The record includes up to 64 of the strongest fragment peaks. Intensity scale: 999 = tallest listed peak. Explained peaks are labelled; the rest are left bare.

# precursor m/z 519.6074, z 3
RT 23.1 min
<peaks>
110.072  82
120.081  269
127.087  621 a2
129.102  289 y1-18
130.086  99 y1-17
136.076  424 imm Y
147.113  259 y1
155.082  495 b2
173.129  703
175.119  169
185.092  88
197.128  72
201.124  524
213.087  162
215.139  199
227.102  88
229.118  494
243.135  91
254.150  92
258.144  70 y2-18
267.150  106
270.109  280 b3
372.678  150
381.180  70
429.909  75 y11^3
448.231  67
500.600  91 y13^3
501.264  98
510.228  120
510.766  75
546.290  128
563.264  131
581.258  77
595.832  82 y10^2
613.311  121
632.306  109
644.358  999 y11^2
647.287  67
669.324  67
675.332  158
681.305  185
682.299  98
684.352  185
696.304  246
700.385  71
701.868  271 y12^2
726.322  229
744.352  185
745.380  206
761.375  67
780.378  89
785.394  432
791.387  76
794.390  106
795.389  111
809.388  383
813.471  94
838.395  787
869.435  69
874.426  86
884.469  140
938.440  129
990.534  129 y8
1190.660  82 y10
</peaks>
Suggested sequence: GPDPSLAYRPNLEK
Posterior probability: 0.90
Also possible: nothing close
Theoretical neutral mass: 1555.7995 Da | Backbone bonds with an ion: 6 of 13 | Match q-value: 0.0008 | Precursor neutral mass: 1555.800 Da | Order taken from the database: S5-L6, A7-E13

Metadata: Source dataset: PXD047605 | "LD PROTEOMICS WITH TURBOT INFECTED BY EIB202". Taxon: Scophthalmus maximus. Proteolysis was carried out with trypsin. Data were collected with HCD fragmentation on Q Exactive HF.